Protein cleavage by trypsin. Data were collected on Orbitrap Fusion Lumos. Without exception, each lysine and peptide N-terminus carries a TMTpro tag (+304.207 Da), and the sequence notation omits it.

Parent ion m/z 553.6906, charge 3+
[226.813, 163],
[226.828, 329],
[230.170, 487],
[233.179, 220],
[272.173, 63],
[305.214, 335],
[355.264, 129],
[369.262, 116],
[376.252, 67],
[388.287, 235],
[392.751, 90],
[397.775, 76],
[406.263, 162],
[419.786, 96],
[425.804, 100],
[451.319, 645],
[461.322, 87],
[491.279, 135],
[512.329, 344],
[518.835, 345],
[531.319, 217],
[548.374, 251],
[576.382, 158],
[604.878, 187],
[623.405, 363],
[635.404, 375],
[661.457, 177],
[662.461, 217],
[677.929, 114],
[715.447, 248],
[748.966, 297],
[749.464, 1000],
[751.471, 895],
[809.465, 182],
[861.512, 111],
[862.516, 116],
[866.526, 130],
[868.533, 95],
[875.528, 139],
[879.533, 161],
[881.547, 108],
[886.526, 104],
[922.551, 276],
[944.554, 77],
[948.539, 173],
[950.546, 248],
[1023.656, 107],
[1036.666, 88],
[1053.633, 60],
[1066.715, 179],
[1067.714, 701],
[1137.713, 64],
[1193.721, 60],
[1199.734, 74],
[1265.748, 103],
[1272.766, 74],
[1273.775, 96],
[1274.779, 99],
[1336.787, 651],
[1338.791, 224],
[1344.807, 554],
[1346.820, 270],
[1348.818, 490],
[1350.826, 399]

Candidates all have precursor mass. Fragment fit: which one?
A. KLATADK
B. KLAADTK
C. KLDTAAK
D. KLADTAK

Option D. Count of matched b and y ions: 7 for A, 7 for B, 7 for C and 11 for D.

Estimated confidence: 99%
Peak identities:
ion	m/z
intact tag	305.214
b1^2+	369.262
b2^2+	425.804
y1	451.319
b3^2+	461.322
b4^2+	518.835
b6^2+	604.878
y3	623.405
y5	809.465
y6	922.551
b4	1036.666
b5	1137.713